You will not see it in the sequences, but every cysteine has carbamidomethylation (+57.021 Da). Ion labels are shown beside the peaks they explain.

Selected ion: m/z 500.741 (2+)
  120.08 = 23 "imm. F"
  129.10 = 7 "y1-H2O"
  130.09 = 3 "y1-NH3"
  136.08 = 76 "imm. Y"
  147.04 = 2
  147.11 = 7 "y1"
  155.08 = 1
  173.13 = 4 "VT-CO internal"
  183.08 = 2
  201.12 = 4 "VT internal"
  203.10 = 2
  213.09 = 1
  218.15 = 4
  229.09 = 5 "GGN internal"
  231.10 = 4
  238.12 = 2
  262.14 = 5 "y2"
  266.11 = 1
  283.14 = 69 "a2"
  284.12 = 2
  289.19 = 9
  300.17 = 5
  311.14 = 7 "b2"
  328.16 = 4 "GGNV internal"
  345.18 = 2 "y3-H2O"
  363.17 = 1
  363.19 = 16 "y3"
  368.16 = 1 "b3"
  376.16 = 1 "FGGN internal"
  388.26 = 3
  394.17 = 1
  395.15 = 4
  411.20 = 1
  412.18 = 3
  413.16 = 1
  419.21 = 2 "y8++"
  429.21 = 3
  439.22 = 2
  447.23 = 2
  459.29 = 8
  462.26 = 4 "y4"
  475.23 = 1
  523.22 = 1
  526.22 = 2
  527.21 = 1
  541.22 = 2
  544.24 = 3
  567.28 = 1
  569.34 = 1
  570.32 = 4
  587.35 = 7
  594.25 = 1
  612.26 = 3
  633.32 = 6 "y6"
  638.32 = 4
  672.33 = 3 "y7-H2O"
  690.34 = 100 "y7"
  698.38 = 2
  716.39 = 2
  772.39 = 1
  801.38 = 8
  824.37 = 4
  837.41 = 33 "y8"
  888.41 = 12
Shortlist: {"YFGGNVTDK": "99%"}
PTMs: none
Calculated monoisotopic mass: 999.4662 Da
Intensity explained: 75%
Precursor neutral mass: 999.467 Da
Stretches of unproven order: G4-N5

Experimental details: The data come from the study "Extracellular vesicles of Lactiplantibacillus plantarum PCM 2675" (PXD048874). Proteins carried in extracellular vesicles of the probiotic Lactiplantibacillus plantarum PCM 2675 were identified by shotgun proteomics. Vesicles were isolated from cells grown on MRS agar, and two biological replicates were analysed; there is no comparison group in this dataset. Sample details: organism: Lactiplantibacillus plantarum; strain: PCM 2675; material: extracellular vesicles; medium: MRS agar. The proteins had been digested by trypsin. Instrument of acquisition: Q Exactive HF.